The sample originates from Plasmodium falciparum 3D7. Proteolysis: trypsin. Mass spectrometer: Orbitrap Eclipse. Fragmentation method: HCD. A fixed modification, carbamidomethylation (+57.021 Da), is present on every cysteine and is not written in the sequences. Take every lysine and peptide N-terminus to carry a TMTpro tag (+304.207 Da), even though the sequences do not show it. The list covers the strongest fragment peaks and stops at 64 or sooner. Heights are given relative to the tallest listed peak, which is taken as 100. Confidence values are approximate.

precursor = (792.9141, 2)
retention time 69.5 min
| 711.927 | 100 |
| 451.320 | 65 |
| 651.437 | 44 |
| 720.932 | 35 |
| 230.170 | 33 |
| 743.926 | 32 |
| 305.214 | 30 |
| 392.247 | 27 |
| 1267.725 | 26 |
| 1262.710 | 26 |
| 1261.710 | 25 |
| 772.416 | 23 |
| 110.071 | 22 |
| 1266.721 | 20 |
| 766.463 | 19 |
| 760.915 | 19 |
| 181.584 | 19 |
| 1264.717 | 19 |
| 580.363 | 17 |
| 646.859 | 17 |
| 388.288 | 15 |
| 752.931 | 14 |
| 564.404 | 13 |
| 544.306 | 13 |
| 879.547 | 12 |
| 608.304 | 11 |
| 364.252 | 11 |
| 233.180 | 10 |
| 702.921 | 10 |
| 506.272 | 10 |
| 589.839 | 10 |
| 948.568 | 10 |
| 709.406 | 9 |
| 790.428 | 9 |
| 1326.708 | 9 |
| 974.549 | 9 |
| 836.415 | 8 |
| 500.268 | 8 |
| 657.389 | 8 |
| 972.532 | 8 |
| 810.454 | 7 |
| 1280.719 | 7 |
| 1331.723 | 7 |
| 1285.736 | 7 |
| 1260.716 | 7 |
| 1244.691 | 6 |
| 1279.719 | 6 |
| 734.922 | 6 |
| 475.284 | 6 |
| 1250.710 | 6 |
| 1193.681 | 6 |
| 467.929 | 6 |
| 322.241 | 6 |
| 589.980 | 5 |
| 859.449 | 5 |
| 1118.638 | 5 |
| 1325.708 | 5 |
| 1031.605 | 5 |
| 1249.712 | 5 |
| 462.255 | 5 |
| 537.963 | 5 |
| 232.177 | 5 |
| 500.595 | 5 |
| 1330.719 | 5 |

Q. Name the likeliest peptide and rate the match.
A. SM(+15.99)S(+79.97)IDSLK
Conf.: 98%

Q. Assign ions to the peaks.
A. 305.214: intact tag | 364.252: a1 | 392.247: b1 | 451.320: y1 | 475.284: b2-CH4SO | 564.404: y2 | 608.304: b3-H3PO4 | 651.437: y3 | 743.926: precursor-H3PO4++ | 760.915: precursor-CH4SO++ | 766.463: y4 | 836.415: b5-H3PO4 | 879.547: y5 | 948.568: y6-H3PO4

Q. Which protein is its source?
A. CRAL/TRIO domain-containing protein, putative (PF3D7_0626400, C6KTA0), residues 388 to 395.